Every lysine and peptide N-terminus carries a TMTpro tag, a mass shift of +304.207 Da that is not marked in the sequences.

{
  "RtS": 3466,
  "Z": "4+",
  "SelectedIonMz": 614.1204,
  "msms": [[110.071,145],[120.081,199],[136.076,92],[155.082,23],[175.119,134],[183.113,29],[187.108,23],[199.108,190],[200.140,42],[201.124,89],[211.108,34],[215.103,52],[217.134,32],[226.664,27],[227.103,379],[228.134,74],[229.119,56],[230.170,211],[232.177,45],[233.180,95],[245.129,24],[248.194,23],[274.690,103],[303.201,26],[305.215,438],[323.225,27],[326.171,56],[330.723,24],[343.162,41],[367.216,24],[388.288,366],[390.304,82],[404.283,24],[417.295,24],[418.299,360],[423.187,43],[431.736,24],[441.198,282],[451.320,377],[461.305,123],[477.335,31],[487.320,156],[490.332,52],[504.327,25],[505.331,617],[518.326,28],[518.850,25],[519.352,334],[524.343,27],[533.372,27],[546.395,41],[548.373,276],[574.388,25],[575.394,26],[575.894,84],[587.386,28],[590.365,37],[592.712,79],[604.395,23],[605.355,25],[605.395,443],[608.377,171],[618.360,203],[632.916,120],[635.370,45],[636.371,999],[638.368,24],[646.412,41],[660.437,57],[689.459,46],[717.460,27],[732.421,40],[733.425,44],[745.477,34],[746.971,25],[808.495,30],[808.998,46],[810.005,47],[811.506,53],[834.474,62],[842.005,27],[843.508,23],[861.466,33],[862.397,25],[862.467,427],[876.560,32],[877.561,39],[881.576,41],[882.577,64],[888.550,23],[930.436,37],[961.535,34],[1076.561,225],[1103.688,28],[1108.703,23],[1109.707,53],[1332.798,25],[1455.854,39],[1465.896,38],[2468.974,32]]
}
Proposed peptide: ISMPEVDLNLKGPK (confidence 0.99)
Share of listed intensity explained: 71%; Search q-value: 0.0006; Protein: Neuroblast differentiation-associated protein AHNAK (AHNAK, Q09666); Protein's organism: Homo sapiens; Measured neutral mass: 2452.452 Da; Residues whose order the peaks leave open: none
Explained peaks:
y1	451.320
y2	548.373
y2^2	274.690
y3	605.395
y3^2	303.201
y4^2	519.352
y5^2	575.894
y6^2	632.916
y7^2	689.459
y8^2	746.971
b1	418.299
b2	505.331
b3	636.371
b4	733.425
b5	862.467
b6	961.535
b7	1076.561
y3-18	587.386
b2-18	487.320
b3-18	618.360
a1	390.304
a2	477.335
a3	608.377
a5	834.474
internal GP	155.082
internal VD-28	187.108
internal PE-28	199.108
internal LN-28	200.140
internal EV-28	201.124
internal EV-18	211.108
internal VD	215.103
internal PE	227.103
internal LN	228.134
internal EV	229.119
internal PEV	326.171
internal DLN	343.162
internal PEVD	441.198
internal KG	490.332
internal LK	546.395
internal NLK	660.437
internal NLKG	717.460
intact tag	305.215

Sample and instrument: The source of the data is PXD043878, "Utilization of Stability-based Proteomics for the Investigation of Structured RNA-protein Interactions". The sample material stems from Homo sapiens. Sample conditions: strain: LNCaP; material: nuclear lysate. Enzymatic digestion was performed using trypsin. The spectra come from Orbitrap Exploris 480, and fragmentation was by HCD.